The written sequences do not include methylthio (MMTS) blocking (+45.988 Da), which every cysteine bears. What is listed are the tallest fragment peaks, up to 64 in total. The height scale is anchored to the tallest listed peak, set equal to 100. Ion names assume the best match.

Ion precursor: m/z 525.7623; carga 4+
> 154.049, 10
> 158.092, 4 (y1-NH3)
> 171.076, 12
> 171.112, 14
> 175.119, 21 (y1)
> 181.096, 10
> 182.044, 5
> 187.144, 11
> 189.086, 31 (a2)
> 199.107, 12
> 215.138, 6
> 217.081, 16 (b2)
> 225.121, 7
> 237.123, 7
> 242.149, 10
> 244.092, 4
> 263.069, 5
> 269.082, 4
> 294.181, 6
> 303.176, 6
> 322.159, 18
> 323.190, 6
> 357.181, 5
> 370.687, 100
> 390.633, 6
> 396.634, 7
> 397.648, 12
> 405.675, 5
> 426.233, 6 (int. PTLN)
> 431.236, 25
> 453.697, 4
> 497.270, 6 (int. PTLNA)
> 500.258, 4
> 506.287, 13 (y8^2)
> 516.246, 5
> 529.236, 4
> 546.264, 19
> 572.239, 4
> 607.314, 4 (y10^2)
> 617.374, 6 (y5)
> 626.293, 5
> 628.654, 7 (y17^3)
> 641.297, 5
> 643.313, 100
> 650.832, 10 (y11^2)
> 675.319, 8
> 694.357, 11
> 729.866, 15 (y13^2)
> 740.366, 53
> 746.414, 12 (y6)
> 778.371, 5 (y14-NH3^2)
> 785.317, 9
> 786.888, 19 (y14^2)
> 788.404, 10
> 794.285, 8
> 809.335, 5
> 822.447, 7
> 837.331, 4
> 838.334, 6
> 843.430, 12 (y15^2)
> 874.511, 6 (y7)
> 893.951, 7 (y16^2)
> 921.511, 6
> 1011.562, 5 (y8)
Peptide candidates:
1. SEPTLNASSSDHKENSLKR (99%)
Bond coverage: 12 of 18
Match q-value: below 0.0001
Source protein: Transcriptional activator of sulfur metabolism MET4 (MET4, P32389)
Residues: 528-546
Residues the ladder does not order: S1-E2, A7-S8, S10-D11, N15-K18

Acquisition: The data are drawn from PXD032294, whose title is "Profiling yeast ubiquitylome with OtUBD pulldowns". The sample under study is from Saccharomyces cerevisiae. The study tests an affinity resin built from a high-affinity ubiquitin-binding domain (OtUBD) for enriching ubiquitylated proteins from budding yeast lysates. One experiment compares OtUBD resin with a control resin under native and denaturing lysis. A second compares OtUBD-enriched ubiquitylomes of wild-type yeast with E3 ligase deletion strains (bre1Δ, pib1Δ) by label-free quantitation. Enzyme used for proteolysis: trypsin. Mass spectrometer: Q Exactive.